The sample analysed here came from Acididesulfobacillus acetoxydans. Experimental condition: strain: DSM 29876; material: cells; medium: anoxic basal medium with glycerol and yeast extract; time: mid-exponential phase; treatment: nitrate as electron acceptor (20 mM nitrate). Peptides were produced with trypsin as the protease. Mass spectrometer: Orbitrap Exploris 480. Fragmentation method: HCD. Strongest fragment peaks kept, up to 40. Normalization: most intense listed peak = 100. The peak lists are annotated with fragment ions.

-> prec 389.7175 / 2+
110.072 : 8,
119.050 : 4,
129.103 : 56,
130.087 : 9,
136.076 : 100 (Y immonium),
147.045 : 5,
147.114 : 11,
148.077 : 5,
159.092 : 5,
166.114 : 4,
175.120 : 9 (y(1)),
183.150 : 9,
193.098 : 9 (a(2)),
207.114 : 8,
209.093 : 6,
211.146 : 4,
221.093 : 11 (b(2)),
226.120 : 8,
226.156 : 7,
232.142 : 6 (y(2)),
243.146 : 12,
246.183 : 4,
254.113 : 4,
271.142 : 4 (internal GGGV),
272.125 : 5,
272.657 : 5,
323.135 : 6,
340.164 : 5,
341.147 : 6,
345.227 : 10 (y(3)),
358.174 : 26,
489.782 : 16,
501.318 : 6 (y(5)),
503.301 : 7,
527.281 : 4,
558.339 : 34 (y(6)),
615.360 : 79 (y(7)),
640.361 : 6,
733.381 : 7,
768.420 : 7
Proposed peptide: YGGGVIGR, 99%
Error: +9.1 ppm; Intensity explained: 50%; Bond coverage: 6 of 7; Protein's organism: Acididesulfobacillus acetoxydans; Peptide ends: one end was not made by the enzyme